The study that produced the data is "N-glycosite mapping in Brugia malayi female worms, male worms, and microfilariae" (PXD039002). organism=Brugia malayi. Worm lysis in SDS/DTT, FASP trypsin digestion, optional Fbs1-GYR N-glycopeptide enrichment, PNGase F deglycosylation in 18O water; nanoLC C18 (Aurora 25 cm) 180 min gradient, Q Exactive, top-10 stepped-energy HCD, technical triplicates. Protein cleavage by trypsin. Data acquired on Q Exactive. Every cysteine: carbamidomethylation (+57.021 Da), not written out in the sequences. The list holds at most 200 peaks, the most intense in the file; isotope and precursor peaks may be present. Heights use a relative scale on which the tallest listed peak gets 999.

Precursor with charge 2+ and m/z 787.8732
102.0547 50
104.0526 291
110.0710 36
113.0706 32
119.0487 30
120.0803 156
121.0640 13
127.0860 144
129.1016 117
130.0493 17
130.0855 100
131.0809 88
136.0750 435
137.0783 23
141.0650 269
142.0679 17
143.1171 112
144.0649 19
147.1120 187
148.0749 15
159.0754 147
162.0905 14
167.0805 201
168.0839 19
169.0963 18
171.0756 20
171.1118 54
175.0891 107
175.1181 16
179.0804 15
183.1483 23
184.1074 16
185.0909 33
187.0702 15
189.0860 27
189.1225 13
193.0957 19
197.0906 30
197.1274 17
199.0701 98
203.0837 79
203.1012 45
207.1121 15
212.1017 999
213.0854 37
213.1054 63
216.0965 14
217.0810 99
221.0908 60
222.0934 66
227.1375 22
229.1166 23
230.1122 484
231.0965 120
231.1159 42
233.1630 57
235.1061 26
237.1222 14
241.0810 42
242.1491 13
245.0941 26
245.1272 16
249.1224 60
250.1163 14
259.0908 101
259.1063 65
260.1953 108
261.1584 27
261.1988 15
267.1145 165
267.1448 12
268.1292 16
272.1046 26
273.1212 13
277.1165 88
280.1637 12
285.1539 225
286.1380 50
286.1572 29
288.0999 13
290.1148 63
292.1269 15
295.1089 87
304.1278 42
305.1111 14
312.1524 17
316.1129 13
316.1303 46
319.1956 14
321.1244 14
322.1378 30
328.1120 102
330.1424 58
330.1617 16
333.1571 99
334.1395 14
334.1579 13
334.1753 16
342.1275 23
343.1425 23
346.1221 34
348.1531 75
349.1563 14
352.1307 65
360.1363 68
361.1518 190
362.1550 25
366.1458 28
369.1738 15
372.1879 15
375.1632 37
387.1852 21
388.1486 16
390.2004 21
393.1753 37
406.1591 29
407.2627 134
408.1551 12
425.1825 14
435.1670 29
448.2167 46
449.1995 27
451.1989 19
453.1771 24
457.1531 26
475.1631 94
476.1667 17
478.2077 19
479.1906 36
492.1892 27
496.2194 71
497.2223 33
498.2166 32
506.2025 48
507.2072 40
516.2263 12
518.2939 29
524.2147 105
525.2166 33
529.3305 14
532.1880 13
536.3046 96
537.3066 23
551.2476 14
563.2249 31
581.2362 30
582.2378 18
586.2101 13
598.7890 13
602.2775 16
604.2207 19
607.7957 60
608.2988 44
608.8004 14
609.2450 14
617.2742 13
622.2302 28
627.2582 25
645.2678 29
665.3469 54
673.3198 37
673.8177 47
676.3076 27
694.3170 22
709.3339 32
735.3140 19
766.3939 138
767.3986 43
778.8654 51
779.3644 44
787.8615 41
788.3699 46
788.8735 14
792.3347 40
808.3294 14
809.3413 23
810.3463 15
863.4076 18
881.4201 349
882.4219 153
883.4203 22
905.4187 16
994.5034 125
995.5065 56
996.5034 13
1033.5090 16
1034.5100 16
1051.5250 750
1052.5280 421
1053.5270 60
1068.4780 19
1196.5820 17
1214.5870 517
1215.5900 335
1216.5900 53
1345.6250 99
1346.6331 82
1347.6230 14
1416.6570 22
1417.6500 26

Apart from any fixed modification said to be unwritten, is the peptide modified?
No modification to report.

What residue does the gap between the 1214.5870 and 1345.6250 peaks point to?
For a gap of 131.0380, the match is methionine (M), with residue mass 131.0405.

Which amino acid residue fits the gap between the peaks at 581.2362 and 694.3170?
That is a gap of 113.0808, so it matches leucine or isoleucine (L/I) (residue mass 113.0841).

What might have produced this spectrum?
ASAMYGIDTEEFLK
Certainty: near certain
Lower-ranked matches: none

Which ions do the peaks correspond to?
147.1120 is y1; 260.1953 is y2; 407.2627 is y3; 536.3046 is y4; 665.3469 is y5; 766.3939 is y6; 881.4201 is y7; 994.5034 is y8; 1051.5250 is y9; 1214.5870 is y10; 607.7957 is y10 2+; 1345.6250 is y11; 673.3198 is y11 2+; 1416.6570 is y12; 159.0754 is b2; 230.1122 is b3; 361.1518 is b4; 524.2147 is b5; 581.2362 is b6; 694.3170 is b7; 809.3413 is b8; 129.1016 is y1-H2O; 130.0855 is y1-NH3; 518.2939 is y4-H2O; 863.4076 is y7-H2O; 1033.5090 is y9-H2O; 1196.5820 is y10-H2O; 598.7890 is y10-H2O 2+; 141.0650 is b2-H2O; 212.1017 is b3-H2O; 343.1425 is b4-H2O; 506.2025 is b5-H2O; 563.2249 is b6-H2O; 676.3076 is b7-H2O; 131.0809 is a2; 333.1571 is a4; 496.2194 is a5; 778.8654 is p-H2O 2+; 143.1171 is internal GI-CO; 171.1118 is internal GI; 175.0891 is internal AM-CO; 189.0860 is internal DT-CO; 193.0957 is internal YG-CO; 199.0701 is internal DT-H2O; 203.0837 is internal AM; 203.1012 is internal TE-CO; 213.0854 is internal TE-H2O; 217.0810 is internal DT; 221.0908 is internal YG; 229.1166 is internal ID; 231.0965 is internal TE; 233.1630 is internal FL-CO; 241.0810 is internal EE-H2O; 249.1224 is internal EF-CO; 259.0908 is internal EE; 259.1063 is internal EF-H2O; 261.1584 is internal FL; 267.1145 is internal MY-CO; 272.1046 is internal SAM-H2O; 277.1165 is internal EF; 286.1380 is internal GID; 290.1148 is internal SAM; 295.1089 is internal MY; 312.1524 is internal IDT-H2O; 328.1120 is internal DTE-H2O; 330.1617 is internal IDT; 334.1753 is internal YGI; 342.1275 is internal TEE-H2O; 346.1221 is internal DTE; 352.1307 is internal MYG; 360.1363 is internal TEE; 366.1458 is internal AMY; 372.1879 is internal EFL-H2O; 387.1852 is internal GIDT; 388.1486 is internal EEF-H2O; 390.2004 is internal EFL; 406.1591 is internal EEF; 449.1995 is internal YGID; 453.1771 is internal SAMY; 475.1631 is internal DTEE; 507.2072 is internal TEEF; 102.0547 is immonium E; 104.0526 is immonium M; 120.0803 is immonium F; 136.0750 is immonium Y; 137.0783 is immonium Y isotope; 142.0679 is b2-H2O isotope; 213.1054 is b3-H2O isotope; 231.1159 is b3 isotope; 261.1988 is y2 isotope; 334.1579 is a4 isotope; 362.1550 is b4 isotope; 476.1667 is internal DTEE isotope; 497.2223 is a5 isotope; 525.2166 is b5 isotope; 537.3066 is y4 isotope; 582.2378 is b6 isotope; 608.2988 is y10 2+ isotope; 608.8004 is y10 2+ 2nd isotope; 673.8177 is y11 2+ isotope; 767.3986 is y6 isotope; 779.3644 is p-H2O 2+ isotope; 810.3463 is b8 isotope; 882.4219 is y7 isotope; 883.4203 is y7 2nd isotope; 995.5065 is y8 isotope; 996.5034 is y8 2nd isotope; 1034.5100 is y9-H2O isotope; 1052.5280 is y9 isotope; 1053.5270 is y9 2nd isotope; 1215.5900 is y10 isotope; 1216.5900 is y10 2nd isotope; 1346.6331 is y11 isotope; 1417.6500 is y12 isotope